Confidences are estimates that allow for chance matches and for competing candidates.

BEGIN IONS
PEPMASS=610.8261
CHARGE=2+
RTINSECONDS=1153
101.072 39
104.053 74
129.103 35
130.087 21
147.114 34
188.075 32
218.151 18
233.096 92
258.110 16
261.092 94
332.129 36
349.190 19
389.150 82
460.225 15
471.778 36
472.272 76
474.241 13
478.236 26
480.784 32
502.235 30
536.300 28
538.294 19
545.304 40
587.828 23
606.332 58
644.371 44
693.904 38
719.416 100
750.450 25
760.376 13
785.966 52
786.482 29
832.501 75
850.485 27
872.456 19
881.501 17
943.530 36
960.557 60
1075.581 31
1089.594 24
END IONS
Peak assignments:
| m/z | ion |
|---|---|
| 147.114 | y(1)+ |
| 218.151 | y(2)+ |
| 349.190 | y(3)+ |
| 478.236 | y(4)+ |
| 606.332 | y(5)+ |
| 719.416 | y(6)+ |
| 832.501 | y(7)+ |
| 960.557 | y(8)+ |
| 480.784 | y(8)++ |
| 1089.594 | y(9)+ |
| 545.304 | y(9)++ |
| 261.092 | b(2)+ |
| 389.150 | b(3)+ |
| 502.235 | b(4)+ |
| 872.456 | b(7)+ |
| 129.103 | y(1)-H2O+ |
| 130.087 | y(1)-NH3+ |
| 460.225 | y(4)-H2O+ |
| 943.530 | y(8)-NH3+ |
| 471.778 | y(8)-H2O++ |
| 472.272 | y(8)-NH3++ |
| 536.300 | y(9)-H2O++ |
| 233.096 | a(2)+ |
| 474.241 | a(4)+ |
| 258.110 | internal-EQ |
| 332.129 | internal-EMA |
| 101.072 | Q immonium |
| 104.053 | M immonium |
Peptide: MEQIIKEMAK [0.99]
Formula: C52H93N13O16S2
Theoretical neutral mass: 1219.6305 Da
Precursor error: +5.9 ppm
Share of listed intensity explained: 78%
Cleavages seen: 9 of 9
Protein's organism: Methanococcus maripaludis
Precursor neutral mass: 1219.638 Da
Order not shown by the fragments: none

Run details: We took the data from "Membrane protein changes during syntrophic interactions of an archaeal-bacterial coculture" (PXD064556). The study covers Nitratidesulfovibrio vulgaris str. Hildenborough and Methanococcus maripaludis S2. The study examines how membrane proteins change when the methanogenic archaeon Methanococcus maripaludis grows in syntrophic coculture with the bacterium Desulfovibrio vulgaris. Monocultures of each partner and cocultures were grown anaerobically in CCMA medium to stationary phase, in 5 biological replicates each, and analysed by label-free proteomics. Sample details: material: whole cells; medium: CCMA medium, anaerobic, 37 °C; time: stationary phase. Digestion was done with trypsin. The spectra come from Orbitrap Exploris 480, and fragmentation was by HCD.